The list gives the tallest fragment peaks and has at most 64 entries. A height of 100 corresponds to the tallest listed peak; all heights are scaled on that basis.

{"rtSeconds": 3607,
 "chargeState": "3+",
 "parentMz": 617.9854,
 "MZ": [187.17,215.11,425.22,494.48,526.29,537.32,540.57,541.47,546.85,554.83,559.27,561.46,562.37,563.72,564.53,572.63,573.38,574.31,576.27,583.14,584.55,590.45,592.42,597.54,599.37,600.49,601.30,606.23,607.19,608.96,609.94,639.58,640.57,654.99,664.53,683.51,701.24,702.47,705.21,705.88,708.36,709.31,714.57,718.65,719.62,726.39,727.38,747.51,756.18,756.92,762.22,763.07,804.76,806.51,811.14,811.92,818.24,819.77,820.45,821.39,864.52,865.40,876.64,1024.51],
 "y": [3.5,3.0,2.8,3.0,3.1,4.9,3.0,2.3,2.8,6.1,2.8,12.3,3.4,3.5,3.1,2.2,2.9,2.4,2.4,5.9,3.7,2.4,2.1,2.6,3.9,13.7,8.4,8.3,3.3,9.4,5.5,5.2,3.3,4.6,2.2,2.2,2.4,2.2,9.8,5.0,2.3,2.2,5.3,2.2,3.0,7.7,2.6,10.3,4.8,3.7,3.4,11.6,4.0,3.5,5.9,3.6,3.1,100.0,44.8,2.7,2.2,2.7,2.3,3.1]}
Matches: {"GGILGADDINTVSLTYSR": 0.90}
Calculated mass: 1850.9374 Da
Intensity explained: 5%
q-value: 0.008
Observed mass: 1850.934 Da
Order taken from the database: G1-D7, D8-S13, T15-R18
Explained peaks: 526.29 is y4, 584.55 is b7, 639.58 is y5, 747.51 is y14-H2O^2

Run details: Conditions of this sample: run type: fraction series; organism: Methanosaeta and Candidatus Velamenicoccus archaeovorus (enrichment culture); material: cells; medium: methanogenic medium with limonene as carbon source; fraction: gel slice 01. The digest was prepared with trypsin. Instrument: LTQ Orbitrap Velos; fragmentation: CID. Fragment tolerance: 0.5 m/z.